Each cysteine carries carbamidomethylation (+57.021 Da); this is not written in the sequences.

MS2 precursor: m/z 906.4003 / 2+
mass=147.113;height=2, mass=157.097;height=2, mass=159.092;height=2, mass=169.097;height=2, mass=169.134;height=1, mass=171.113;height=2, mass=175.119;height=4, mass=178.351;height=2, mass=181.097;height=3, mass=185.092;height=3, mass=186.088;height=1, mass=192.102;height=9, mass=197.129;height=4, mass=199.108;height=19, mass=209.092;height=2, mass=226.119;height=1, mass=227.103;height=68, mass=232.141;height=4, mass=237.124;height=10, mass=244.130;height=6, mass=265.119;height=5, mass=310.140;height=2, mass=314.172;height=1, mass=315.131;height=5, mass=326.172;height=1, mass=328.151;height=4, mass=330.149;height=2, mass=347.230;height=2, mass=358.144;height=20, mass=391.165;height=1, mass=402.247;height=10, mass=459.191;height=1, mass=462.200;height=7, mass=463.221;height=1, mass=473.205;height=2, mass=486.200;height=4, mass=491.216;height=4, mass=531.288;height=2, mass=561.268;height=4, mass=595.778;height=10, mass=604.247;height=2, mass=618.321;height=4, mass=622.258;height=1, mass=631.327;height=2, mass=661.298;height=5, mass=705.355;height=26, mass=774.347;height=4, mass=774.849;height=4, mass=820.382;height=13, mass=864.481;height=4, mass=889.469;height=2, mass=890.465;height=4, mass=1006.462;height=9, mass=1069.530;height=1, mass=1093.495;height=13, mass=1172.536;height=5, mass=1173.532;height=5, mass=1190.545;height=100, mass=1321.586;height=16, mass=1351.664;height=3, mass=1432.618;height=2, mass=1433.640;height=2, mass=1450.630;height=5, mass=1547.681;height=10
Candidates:
- YTPEMPSWDSSEGIGR - 99%
PTMs: none; Elemental formula: C78H114N20O28S; Calculated monoisotopic mass: 1810.7832 Da; Error: +1.6 ppm; Share of listed intensity explained: 86%; Bonds covered: 13 of 15; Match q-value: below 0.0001; Precursor neutral mass: 1810.786 Da
Labelled peaks:
157.097  internal-PS-CO
159.092  W immonium
171.113  internal-GI
175.119  y1
181.097  internal-TP-H2O
185.092  internal-PS
199.108  internal-TP
209.092  internal-PE-H2O
227.103  internal-PE
232.141  y2
237.124  a2
265.119  b2
310.140  internal-TPE-H2O
328.151  internal-TPE
358.144  internal-PEM
402.247  y4
459.191  internal-TPEM
463.221  a4
473.205  b4-H2O
486.200  internal-PSWD
491.216  b4
531.288  y5
595.778  y11(2+)
604.247  b5-H2O
618.321  y6
622.258  b5
661.298  y12(2+)
705.355  y7
774.347  y14(2+)
774.849  y14(2+)+i
820.382  y8
1006.462  y9
1093.495  y10
1172.536  y11-H2O
1173.532  y11-H2O+i
1190.545  y11
1321.586  y12
1432.618  y13-H2O
1450.630  y13
1547.681  y14

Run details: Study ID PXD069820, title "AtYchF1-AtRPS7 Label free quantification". The sample analysed here came from Arabidopsis thaliana. Recorded for this sample: material: whole seedlings; time: 11 days old. The enzyme used for digestion was trypsin. Instrument = Orbitrap Fusion Lumos; fragmentation = HCD.